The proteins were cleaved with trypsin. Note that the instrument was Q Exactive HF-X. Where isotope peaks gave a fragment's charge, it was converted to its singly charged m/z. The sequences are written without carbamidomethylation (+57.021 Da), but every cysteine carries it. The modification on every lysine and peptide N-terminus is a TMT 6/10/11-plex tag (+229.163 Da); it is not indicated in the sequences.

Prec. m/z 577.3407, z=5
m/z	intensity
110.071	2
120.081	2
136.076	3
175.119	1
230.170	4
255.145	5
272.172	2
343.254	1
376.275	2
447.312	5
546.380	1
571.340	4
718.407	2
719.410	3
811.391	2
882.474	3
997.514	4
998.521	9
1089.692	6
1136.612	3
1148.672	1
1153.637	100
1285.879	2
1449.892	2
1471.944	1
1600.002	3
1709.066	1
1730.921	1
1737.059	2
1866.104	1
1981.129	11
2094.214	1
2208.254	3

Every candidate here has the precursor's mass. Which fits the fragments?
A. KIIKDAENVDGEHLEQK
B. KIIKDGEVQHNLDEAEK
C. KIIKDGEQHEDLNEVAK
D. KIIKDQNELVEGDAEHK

It is C, KIIKDGEQHEDLNEVAK. b and y ions matched in the spectrum: 3 for A, 3 for B, 11 for C and 2 for D.

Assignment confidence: almost certain, 98%
Peak assignments: 376.275 y1; 447.312 y2; 546.380 y3; 1285.879 b5; 1471.944 b7; 1600.002 b8; 1737.059 b9; 1866.104 b10; 1981.129 b11; 2094.214 b12; 2208.254 b13; 1709.066 a9; 110.071 imm(H); 230.170 cleaved tag